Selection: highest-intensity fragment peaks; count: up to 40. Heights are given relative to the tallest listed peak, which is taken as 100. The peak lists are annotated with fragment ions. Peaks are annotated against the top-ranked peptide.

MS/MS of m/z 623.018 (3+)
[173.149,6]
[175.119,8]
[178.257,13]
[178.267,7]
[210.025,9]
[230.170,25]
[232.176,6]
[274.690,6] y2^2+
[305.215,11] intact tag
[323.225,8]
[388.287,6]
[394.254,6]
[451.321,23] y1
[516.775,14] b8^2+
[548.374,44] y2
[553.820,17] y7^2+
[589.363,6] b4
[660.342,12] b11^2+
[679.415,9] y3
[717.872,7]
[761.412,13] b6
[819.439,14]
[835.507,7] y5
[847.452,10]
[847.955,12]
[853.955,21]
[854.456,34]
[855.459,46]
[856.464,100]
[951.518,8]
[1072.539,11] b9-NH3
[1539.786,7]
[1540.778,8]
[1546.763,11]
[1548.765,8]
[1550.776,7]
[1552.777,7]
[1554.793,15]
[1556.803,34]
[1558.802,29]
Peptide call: (+304.21)-GGGIGDRDGVMPK(+304.21)
Match confidence: 99%
PTMs: a TMTpro tag on the N-terminus and a TMTpro tag on K13 | Monoisotopic mass: 1866.0279 Da | Matched intensity: 27% | Bonds covered: 6 of 12 | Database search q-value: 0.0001 | Organism: Mus musculus | Precursor neutral mass: 1866.032 Da | Residues the ladder does not order: G1-I4, G5-D6, R7-D8, G9-V10

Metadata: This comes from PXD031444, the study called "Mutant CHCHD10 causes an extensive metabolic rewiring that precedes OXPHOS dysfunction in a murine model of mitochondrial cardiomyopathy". Species of origin: Mus musculus. Sample details: material: heart. enzyme=trypsin. Mass spectrometer Orbitrap Fusion Lumos, fragmentation HCD.